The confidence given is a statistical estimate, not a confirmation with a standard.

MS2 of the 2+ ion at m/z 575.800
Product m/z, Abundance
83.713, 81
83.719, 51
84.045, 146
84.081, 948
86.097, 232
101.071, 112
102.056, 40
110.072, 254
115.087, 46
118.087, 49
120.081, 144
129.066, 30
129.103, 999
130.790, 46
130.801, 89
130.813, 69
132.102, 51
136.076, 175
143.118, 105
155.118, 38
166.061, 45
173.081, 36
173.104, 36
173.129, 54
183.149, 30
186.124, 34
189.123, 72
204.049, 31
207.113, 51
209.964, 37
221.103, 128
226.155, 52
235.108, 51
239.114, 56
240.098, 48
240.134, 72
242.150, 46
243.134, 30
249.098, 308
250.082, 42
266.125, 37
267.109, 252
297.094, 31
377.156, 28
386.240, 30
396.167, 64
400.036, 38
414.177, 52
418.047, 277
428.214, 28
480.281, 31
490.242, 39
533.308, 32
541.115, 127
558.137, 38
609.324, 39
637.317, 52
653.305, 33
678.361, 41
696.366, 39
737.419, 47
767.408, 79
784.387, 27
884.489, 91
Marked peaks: 118.087 -> y1+ +V | 189.123 -> y2+ +A | 480.281 -> y4+ +KY | 609.324 -> y5+ +E | 737.419 -> y6+ +K | 884.489 -> y7+ +F | 267.109 -> b2+ +EH | 414.177 -> b3+ +F | 249.098 -> b2-H2O+ | 396.167 -> b3-H2O+ | 653.305 -> b5-H2O+ | 102.056 -> a1+ | 239.114 -> a2+ | 386.240 -> int. KEK | 533.308 -> int. FKEK | 84.045 -> E-H2O immonium | 84.081 -> K-NH3 immonium | 110.072 -> H immonium | 120.081 -> F immonium | 136.076 -> Y immonium
Peptide matches:
* EHFKEKYAV: confident, 99%
Mods: none
Share of listed intensity explained: 44%
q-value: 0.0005
Taxon: Homo sapiens
Neutral mass: 1149.585 Da

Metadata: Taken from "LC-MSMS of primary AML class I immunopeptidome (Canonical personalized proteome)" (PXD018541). The biological source of the sample is Homo sapiens. Sample details: material: leukemic blasts; clinical group: acute myeloid leukemia; extract: MHC class I peptides. Measurement was carried out with no protease digestion. Instrument: Q Exactive HF.